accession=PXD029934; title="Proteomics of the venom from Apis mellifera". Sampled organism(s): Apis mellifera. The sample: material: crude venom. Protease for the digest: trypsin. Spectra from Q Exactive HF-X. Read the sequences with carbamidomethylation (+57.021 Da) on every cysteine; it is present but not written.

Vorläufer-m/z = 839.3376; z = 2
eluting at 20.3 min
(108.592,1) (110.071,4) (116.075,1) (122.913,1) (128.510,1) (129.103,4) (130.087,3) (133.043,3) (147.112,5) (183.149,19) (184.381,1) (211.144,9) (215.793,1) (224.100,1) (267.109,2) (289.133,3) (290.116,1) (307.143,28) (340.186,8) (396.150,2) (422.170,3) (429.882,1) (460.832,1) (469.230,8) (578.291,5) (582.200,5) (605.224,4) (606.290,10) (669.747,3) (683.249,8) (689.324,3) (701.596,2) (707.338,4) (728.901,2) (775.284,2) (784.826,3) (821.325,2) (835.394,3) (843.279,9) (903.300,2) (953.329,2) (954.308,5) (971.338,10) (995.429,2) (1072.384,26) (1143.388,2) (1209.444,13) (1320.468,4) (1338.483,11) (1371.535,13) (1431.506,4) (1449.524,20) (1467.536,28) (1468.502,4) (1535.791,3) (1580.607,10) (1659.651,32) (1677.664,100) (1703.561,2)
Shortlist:
- PIEEHTQCTCDCK 0.99
PTMs: only the fixed ones; Calculated monoisotopic mass: 1676.6593 Da; Error: +0.8 ppm; Share of listed intensity explained: 85%; Cleavages seen: 12 of 12; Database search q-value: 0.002; From protein: Uncharacterized protein LOC408666 (408666, A0A7M7M3X6); Protein positions: 190-202; Organism: Apis mellifera
Assigned peaks: 1677.66 is precursor, 1467.54 is y11, 307.14 is y2, 1072.38 is y8, 1449.52 is y11-H2O, 183.15 is a2, 1371.54 is b11, 1209.44 is y9, 1338.48 is y10, 971.34 is y7, 1580.61 is y12, 606.29 is b5, 843.28 is y6, 211.14 is b2, 340.19 is b3, 683.25 is y5, 469.23 is b4, 582.20 is y4, 954.31 is y7-NH3, 578.29 is a5, 147.11 is y1, 707.34 is b6, 1320.47 is y10-H2O, 110.07 is immonium H, 129.10 is y1-H2O, 605.22 is y9++, 422.17 is y3, 133.04 is immonium C(cam), 669.75 is y10++, 835.39 is b7, 689.32 is b6-H2O, 130.09 is y1-NH3, 289.13 is y2-H2O, 953.33 is y7-H2O, 995.43 is b8, 267.11 is int(EH), 396.15 is int(EEH), 290.12 is y2-NH3